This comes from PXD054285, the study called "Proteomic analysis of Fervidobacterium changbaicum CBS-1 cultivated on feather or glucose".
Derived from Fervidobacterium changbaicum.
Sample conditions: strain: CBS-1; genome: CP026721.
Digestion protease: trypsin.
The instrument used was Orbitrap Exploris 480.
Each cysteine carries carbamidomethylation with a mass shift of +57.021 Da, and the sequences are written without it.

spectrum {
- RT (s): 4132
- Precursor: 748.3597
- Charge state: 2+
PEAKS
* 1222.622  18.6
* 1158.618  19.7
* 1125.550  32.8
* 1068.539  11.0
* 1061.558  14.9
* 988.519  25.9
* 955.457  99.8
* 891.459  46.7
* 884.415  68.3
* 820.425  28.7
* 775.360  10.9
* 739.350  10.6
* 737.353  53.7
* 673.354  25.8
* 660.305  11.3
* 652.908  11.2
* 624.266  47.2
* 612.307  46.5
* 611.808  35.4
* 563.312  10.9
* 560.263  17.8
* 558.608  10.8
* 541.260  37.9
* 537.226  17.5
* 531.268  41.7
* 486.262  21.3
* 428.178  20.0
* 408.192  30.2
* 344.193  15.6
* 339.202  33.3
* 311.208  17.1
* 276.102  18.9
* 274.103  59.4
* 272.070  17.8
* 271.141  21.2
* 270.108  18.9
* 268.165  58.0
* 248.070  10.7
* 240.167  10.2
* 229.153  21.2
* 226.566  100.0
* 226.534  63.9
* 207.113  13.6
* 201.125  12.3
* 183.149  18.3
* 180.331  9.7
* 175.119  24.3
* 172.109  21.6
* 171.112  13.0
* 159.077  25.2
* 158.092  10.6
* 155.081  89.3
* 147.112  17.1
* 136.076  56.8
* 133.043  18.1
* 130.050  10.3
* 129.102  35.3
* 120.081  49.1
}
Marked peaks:
120.081: imm. F
129.102: y1-H2O
147.112: y1
159.077: b2
268.165: internal PGL
270.108: internal GDP
274.103: b3
339.202: internal PGLA
344.193: y3-CH4SO
408.192: y3
428.178: b5
537.226: y4
541.260: b6
560.263: y5-CH4SO
611.808: y11^2+
612.307: b7
624.266: y5
673.354: y6-CH4SO
737.353: y6
739.350: parent-H2O^2+
820.425: y7-CH4SO
884.415: y7
891.459: y8-CH4SO
955.457: y8
1061.558: y10-CH4SO
1068.539: y9
1125.550: y10
1158.618: y11-CH4SO
1222.622: y11
Putative IDs:
- TGDPGLAFLSEM(+15.99)NK 99%
Formula: C64H102N16O23S
Theoretical neutral mass: 1494.7024 Da
Error: +1.6 ppm
Intensity explained: 58%
Bond coverage: 11 of 13
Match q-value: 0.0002
Protein match: Vitamin B12-dependent ribonucleotide reductase (CBS1_01785, A0ABX5QQ49)
Organism: Fervidobacterium changbaicum
Neutral mass: 1494.705 Da